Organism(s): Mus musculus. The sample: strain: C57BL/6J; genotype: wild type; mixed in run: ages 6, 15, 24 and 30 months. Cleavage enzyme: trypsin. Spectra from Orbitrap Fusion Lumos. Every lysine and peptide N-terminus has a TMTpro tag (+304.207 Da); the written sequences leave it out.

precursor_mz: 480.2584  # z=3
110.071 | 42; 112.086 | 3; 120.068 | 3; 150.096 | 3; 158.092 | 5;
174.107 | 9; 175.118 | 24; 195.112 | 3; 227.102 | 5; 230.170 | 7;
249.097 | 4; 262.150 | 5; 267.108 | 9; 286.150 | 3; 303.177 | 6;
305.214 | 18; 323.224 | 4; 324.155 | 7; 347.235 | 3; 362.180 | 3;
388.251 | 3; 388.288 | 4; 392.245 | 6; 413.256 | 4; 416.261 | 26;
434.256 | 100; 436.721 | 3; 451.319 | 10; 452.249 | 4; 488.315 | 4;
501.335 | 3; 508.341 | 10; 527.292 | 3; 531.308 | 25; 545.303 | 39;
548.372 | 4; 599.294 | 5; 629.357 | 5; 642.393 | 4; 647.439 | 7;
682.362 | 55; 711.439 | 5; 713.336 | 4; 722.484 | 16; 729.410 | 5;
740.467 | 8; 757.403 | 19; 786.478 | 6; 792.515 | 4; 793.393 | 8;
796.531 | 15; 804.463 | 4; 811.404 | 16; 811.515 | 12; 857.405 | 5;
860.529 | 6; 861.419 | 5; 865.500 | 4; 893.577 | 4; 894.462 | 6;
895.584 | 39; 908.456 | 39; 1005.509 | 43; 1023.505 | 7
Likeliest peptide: EPPEHELQR (prob. 99%)
Modified residues: only the fixed ones | Theoretical neutral mass: 1437.7537 Da | Matched intensity: 68% | Bonds covered: 8 of 8 | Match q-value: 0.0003 | Protein match: Retinitis pigmentosa 9 protein homolog (rp9, P97762) | Position in protein: 12-20 | Species: Mus musculus
Assigned peaks:
mz,ion
110.071,imm(H)
112.086,imm(R-NH3)
158.092,y1-NH3
175.118,y1
195.112,PP internal
227.102,PE internal
249.097,EH-H2O internal
267.108,EH internal
286.150,y2-NH3
303.177,y2
305.214,cleaved tag
324.155,PPE internal
416.261,y3
434.256,b1
527.292,y4-H2O
531.308,b2
545.303,y4
682.362,y5
729.410,a4
757.403,b4
793.393,y6-H2O
811.404,y6
894.462,b5
908.456,y7
1005.509,y8
1023.505,b6